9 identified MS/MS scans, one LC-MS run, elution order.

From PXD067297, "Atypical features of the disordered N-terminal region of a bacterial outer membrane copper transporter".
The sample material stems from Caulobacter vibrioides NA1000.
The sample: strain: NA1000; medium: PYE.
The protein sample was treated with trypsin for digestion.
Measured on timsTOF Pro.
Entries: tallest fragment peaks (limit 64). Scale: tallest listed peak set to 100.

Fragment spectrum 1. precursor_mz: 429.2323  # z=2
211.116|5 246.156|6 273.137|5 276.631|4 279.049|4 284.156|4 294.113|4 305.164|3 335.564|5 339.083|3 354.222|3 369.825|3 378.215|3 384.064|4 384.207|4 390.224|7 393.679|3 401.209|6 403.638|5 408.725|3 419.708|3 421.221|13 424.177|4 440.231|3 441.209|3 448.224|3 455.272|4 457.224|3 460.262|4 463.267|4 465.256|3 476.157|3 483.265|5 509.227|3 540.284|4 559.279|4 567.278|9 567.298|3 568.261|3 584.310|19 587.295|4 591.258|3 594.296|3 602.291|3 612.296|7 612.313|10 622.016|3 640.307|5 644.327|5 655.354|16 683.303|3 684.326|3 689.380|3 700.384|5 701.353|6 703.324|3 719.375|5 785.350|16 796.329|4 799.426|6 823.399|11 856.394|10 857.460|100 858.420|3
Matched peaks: [(246.156, "y2 +AR"), (644.327, "y6"), (701.353, "y7 +G"), (483.265, "b5"), (612.313, "b6 +E"), (684.326, "y7-NH3"), (465.256, "b5-H2O"), (594.296, "b6-H2O"), (455.272, "a5"), (584.310, "a6"), (857.460, "precursor")]
Interpretation: RGPATEAR (confidence 90%)

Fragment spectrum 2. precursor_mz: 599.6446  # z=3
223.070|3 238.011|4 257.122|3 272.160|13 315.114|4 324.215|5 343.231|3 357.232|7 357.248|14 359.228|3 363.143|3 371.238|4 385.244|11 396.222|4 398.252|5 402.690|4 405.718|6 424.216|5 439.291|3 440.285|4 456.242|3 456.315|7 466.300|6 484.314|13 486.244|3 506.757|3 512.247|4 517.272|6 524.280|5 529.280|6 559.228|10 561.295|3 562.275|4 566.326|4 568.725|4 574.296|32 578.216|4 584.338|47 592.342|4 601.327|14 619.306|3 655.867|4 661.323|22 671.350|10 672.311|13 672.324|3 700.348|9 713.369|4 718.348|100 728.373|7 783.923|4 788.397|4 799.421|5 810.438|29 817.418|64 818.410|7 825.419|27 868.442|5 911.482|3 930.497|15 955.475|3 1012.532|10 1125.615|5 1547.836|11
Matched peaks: [(584.338, "y5"), (713.369, "y6 +E"), (810.438, "y7 +P"), (405.718, "y7 2+"), (911.482, "y8 +T"), (456.242, "y8 2+"), (1012.532, "y9 +T"), (1125.615, "y10 +L"), (559.228, "b5"), (672.311, "b6 +L"), (566.326, "y5-H2O"), (1547.836, "y14-H2O"), (868.442, "b8-H2O")]
Interpretation: AC[Carbamidomethyl]QQALLTTPEPPKDK (confidence 90%)

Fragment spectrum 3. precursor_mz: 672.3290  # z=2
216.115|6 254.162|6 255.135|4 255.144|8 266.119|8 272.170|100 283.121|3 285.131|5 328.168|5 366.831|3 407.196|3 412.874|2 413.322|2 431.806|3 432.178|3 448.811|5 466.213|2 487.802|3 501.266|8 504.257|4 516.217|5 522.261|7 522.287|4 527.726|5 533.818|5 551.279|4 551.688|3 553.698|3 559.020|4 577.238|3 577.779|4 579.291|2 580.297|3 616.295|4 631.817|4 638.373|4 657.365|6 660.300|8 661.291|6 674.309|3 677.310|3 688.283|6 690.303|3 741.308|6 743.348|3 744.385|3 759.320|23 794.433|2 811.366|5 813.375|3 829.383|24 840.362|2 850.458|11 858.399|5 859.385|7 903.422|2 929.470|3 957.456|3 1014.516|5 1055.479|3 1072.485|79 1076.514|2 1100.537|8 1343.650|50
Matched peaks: [(272.170, "y2 +PR"), (850.458, "y8"), (1100.537, "y10 +SY"), (688.283, "b6"), (759.320, "b7 +A"), (858.399, "b8 +V"), (957.456, "b9 +V"), (1072.485, "b10 +D"), (254.162, "y2-H2O"), (255.144, "y2-NH3"), (741.308, "b7-H2O"), (216.115, "a2"), (1343.650, "precursor")]
Interpretation: GWSYGHAVVDPR (confidence 99%)

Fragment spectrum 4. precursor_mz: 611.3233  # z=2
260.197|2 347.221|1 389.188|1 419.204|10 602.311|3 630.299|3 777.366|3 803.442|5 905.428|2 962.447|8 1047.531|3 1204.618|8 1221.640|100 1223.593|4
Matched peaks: [(260.197, "y2 +LK"), (803.442, "y7"), (419.204, "b3 +RFD"), (630.299, "b5 +PN"), (777.366, "b6 +F"), (389.188, "b6 2+"), (905.428, "b7 +Q"), (962.447, "b8 +G"), (1047.531, "y9-H2O"), (1221.640, "precursor")]
Interpretation: RFDPNFQGLK (confidence 99%)

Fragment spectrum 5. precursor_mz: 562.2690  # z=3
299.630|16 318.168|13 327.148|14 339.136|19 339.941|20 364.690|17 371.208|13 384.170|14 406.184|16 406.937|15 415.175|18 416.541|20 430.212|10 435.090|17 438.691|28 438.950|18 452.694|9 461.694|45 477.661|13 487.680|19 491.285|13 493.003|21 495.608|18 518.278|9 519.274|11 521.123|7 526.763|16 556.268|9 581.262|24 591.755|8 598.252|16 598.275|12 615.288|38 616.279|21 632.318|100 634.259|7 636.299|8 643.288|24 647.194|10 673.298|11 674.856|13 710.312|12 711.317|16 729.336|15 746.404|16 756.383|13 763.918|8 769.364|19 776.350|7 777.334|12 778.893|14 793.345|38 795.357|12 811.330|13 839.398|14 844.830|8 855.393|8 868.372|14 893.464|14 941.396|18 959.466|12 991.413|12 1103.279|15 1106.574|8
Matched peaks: [(518.278, "y5"), (632.318, "y6 +N"), (710.312, "b7"), (406.184, "b8 2+ +T"), (615.288, "y6-NH3"), (364.690, "y7-NH3 2+"), (793.345, "b8-H2O"), (556.268, "precursor-H2O 3+"), (415.175, "int NGGW")]
Interpretation: EGSHGLETEINGGWAK (confidence 90%)

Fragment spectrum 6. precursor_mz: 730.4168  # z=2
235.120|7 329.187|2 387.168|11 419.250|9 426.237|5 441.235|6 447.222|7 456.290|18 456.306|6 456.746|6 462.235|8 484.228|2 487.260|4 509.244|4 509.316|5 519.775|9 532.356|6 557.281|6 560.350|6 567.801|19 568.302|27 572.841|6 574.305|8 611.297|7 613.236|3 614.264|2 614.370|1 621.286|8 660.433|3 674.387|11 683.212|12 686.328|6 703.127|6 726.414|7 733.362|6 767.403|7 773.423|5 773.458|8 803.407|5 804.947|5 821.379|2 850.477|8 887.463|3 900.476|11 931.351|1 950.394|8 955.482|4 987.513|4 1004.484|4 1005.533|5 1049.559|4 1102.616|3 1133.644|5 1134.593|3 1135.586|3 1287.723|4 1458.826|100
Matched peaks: [(456.290, "y4"), (900.476, "y8"), (1134.593, "y10 +PH"), (567.801, "y10 2+"), (560.350, "b5"), (532.356, "a5")]
Interpretation: LVIPHVETDPALR (confidence 90%)

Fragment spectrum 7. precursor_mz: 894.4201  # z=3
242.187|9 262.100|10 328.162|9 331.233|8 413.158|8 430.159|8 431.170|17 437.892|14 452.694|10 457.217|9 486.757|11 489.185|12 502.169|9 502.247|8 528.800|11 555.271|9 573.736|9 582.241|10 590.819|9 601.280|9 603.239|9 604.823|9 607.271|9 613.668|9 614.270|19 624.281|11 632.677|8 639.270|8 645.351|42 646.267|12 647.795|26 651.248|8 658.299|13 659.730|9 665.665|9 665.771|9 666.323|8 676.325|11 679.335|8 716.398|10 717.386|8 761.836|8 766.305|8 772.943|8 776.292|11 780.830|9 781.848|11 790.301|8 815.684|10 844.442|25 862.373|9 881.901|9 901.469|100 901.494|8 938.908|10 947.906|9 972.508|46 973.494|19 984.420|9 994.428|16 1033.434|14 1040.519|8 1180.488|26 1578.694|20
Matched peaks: [(331.233, "y3 +ALK"), (645.351, "y7"), (716.398, "y8 +A"), (844.442, "y10 +GA"), (901.469, "y11 +G"), (972.508, "y12 +A"), (486.757, "y12 2+"), (666.323, "y17 2+"), (766.305, "b8"), (994.428, "b10 +DL"), (1180.488, "b12 +GE"), (1578.694, "b18"), (242.187, "y2-H2O"), (1033.434, "b11-H2O")]
Interpretation: TTGFC[Carbamidomethyl]AGADLGELGGGGGMAGGAAGGEAALK (confidence 90%)

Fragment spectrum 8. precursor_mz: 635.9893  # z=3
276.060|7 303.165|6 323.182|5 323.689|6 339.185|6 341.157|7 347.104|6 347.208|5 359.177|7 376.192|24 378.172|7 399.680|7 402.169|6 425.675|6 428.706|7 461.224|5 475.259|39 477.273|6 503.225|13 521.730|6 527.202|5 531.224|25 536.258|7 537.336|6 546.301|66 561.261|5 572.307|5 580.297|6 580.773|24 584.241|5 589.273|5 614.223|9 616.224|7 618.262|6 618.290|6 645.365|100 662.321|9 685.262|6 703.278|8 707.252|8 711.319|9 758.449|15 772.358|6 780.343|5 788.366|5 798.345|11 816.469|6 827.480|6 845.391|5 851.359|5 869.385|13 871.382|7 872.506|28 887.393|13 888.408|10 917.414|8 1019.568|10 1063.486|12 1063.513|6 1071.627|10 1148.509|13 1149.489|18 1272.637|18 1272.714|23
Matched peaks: [(376.192, "y3 +NSR"), (475.259, "y4 +V"), (546.301, "y5 +A"), (645.365, "y6 +V"), (323.182, "y6 2+"), (758.449, "y7 +I"), (872.506, "y9 +GG"), (1019.568, "y10 +F"), (531.224, "b5"), (887.393, "b9"), (1148.509, "b12 +FGG"), (711.319, "b7-H2O"), (798.345, "b8-H2O"), (869.385, "b9-H2O"), (503.225, "a5"), (347.104, "int AC[Carbamidomethyl]D")]
Interpretation: ALAC[Carbamidomethyl]DPTSAFGGIVAVNSR (confidence 90%)

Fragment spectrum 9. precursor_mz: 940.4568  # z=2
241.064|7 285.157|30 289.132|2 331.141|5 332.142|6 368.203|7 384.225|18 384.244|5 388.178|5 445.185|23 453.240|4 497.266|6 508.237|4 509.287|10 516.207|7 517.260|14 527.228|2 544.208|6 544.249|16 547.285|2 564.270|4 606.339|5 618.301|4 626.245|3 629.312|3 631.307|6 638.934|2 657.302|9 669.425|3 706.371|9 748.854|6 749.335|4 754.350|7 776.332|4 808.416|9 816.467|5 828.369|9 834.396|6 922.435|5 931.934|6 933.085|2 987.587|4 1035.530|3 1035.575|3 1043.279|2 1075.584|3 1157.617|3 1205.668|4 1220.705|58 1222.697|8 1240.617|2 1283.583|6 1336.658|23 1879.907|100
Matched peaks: [(922.435, "y7"), (1035.530, "y8 +I"), (1336.658, "y11 +PGF"), (748.854, "y12 2+ +C[Carbamidomethyl]"), (285.157, "b3 +VNA"), (384.225, "b4 +V"), (544.249, "b5 +C[Carbamidomethyl]"), (527.228, "b5-NH3"), (828.369, "b8-NH3"), (931.934, "precursor-NH3 2+"), (1879.907, "precursor"), (445.185, "int NAVC[Carbamidomethyl]"), (631.307, "int PGFIDT")]
Interpretation: VNAVC[Carbamidomethyl]PGFIDTPWFEK (confidence 90%)